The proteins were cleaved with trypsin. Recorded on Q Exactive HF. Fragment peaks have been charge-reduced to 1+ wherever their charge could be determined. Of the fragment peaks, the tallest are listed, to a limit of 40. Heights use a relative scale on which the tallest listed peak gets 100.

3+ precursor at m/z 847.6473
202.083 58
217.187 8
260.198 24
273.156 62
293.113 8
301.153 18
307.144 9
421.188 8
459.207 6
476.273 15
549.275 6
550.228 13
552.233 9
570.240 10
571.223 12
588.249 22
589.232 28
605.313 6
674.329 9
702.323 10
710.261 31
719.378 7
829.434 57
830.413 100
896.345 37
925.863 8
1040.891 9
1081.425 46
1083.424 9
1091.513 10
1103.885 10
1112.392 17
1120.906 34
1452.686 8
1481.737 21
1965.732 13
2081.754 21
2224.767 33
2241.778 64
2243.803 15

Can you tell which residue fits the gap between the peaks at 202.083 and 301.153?
Here the gap is 99.070, a match for valine (V) with its residue mass of 99.068.

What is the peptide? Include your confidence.
SGGVC(cam)DDC(cam)EHNTQGQWC(cam)ENC(cam)K, 99%

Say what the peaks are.
307.144 y_2 | 421.188 y_3 | 550.228 y_4 | 710.261 y_5 | 896.345 y_6 | 1081.425 y_8 | 925.863 y_14^2+ | 1965.732 y_15 | 1040.891 y_16^2+ | 1120.906 y_17^2+ | 202.083 b_3 | 301.153 b_4 | 1112.392 y_17-17^2+ | 273.156 a_4

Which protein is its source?
Laminin subunit beta-1b precursor (lamb1b, F1REL9), residues 353 to 373.

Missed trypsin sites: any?
No.